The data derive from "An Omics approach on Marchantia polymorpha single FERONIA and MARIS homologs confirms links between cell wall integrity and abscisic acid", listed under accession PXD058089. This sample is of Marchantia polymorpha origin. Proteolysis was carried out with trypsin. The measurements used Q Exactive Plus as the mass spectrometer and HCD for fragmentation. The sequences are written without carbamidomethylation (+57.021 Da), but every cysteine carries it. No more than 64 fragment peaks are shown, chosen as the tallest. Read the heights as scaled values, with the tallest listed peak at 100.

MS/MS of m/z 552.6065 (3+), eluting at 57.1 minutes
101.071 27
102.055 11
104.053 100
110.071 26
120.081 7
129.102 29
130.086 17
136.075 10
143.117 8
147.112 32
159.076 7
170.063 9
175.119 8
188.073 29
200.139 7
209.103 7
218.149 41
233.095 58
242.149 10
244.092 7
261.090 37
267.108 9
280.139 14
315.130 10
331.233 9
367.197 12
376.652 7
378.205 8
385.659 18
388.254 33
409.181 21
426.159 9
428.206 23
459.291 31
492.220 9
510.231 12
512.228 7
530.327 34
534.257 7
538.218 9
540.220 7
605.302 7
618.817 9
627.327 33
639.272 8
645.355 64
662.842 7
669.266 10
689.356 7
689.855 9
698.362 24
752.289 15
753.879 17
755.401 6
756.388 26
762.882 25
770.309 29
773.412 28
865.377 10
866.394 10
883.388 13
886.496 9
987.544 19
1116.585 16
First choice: MEAAHETLQDAAGLAK
Chance of being right: 99%
Elemental formula: C69H114N20O25S | Theoretical neutral mass: 1654.7985 Da | Explained intensity: 83% | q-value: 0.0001 | Order not shown by the fragments: none
Fragment assignments:
- 101.071: immonium Q
- 102.055: immonium E
- 104.053: immonium M
- 110.071: immonium H
- 129.102: y1-H2O
- 130.086: y1-NH3
- 147.112: y1
- 200.139: y2-H2O
- 209.103: AH internal
- 218.149: y2
- 233.095: a2
- 242.149: LQ internal
- 244.092: QD internal
- 261.090: b2
- 267.108: HE internal
- 280.139: AAH internal
- 315.130: QDA internal
- 331.233: y3
- 376.652: b7-H2O 2+
- 378.205: y8-H2O 2+
- 385.659: b7 2+
- 388.254: y4
- 409.181: EAAH internal
- 459.291: y5
- 512.228: a5
- 530.327: y6
- 540.220: b5
- 618.817: y12-NH3 2+
- 627.327: y12 2+
- 645.355: y7
- 662.842: y13 2+
- 669.266: b6
- 689.356: y14-H2O 2+
- 689.855: y14-NH3 2+
- 698.362: y14 2+
- 753.879: y15-H2O 2+
- 755.401: y8-H2O
- 756.388: y8-NH3
- 762.882: y15 2+
- 770.309: b7
- 773.412: y8
- 865.377: b8-H2O
- 883.388: b8
- 886.496: y9
- 987.544: y10
- 1116.585: y11